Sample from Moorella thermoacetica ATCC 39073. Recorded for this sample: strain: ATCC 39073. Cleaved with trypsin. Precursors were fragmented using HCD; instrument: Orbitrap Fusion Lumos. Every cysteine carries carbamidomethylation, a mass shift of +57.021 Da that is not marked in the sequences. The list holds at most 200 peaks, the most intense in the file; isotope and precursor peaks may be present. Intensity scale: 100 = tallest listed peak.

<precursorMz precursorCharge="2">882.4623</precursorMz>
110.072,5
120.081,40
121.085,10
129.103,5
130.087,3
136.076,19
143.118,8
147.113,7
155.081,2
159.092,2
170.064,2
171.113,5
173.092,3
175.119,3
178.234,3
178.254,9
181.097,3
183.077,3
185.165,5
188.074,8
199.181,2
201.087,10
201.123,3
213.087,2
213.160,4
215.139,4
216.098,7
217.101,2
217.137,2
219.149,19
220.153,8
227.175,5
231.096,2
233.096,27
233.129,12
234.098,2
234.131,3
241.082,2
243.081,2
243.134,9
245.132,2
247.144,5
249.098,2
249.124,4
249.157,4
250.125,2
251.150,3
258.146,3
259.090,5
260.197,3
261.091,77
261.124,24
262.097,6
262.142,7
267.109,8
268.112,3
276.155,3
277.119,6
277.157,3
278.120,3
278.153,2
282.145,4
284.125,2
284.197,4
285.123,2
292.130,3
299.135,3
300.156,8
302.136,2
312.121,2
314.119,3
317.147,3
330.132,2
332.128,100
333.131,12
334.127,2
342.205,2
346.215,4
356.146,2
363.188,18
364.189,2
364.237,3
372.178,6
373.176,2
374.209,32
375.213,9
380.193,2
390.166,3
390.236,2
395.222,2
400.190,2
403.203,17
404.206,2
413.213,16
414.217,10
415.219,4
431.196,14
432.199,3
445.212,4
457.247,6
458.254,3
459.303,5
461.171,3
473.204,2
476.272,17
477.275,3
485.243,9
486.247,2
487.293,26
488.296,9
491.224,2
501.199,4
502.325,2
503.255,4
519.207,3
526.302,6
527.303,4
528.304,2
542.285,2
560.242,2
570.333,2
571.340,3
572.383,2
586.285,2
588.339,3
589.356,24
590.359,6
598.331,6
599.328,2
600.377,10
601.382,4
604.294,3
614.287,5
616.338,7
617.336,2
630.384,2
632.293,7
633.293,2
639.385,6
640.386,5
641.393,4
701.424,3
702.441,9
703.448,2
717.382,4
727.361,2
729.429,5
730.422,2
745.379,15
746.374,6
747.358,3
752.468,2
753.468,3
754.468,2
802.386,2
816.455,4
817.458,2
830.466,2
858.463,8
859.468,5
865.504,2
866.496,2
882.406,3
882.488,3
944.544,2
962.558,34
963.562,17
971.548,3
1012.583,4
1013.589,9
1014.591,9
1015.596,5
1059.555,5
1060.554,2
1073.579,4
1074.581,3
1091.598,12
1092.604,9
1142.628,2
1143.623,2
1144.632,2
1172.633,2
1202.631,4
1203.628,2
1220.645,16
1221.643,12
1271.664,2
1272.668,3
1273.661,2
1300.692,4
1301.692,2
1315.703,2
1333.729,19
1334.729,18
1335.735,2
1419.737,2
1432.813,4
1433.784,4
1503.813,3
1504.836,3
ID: MEAVLEEPYILITDK - confident, 99%
Mods: none | Molecular formula: C80H130N16O26S | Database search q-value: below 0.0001 | Neutral mass: 1762.910 Da | Stretches of unproven order: M1-E2
Interpreted peaks: 332.128 is b3; 261.091 is b2; 962.558 is y8; 374.209 is int(PYI); 233.096 is a2; 487.293 is int(PYIL); 589.356 is y5; 261.124 is int(PY); 1333.729 is y11; 136.076 is immonium Y; 363.188 is y3; 1334.729 is y11+i; 476.272 is y4; 963.562 is y8+i; 403.203 is a4; 1220.645 is y10; 431.196 is b4; 233.129 is int(PY-CO); 1221.643 is y10+i; 1091.598 is y9; 333.131 is b3+i; 201.087 is int(EA); 600.377 is int(PYILI); 375.213 is int(PYI)+i; 488.296 is int(PYIL)+i; 243.134 is int(LE); 1092.604 is y9+i; 702.441 is y6; 300.156 is int(EAV); 143.118 is int(AV-CO); 147.113 is y1; 262.142 is y2; 372.178 is int(LEE); 590.359 is y5+i; 262.097 is b2+i; 129.103 is y1-H2O; 171.113 is int(AV); 185.165 is int(VL-CO); 227.175 is int(IL); 601.382 is int(PYILI)+i; 503.255 is int(EPYI); 213.160 is int(VL); 284.197 is int(AVL); 1202.631 is y10-H2O; 282.145 is int(EAV-H2O); 215.139 is int(IT); 314.119 is b3-H2O; 183.077 is int(EA-H2O); 519.207 is int(EEPY); 173.092 is int(EA-CO); 571.340 is y5-H2O; 477.275 is y4+i; 390.166 is int(EPY); 130.087 is y1-NH3; 234.131 is int(PY-CO)+i; 432.199 is b4+i; 277.157 is int(YI); 701.424 is int(PYILIT); 199.181 is int(IL-CO); 364.189 is y3+i; 944.544 is y8-H2O; 404.206 is a4+i; 234.098 is a2+i; 342.205 is int(VLE); 1203.628 is y10-H2O+i; 1335.735 is y11+2i; 703.448 is y6+i; 243.081 is b2-H2O; 865.504 is y7; 390.236 is int(YIL); 356.146 is int(EEP)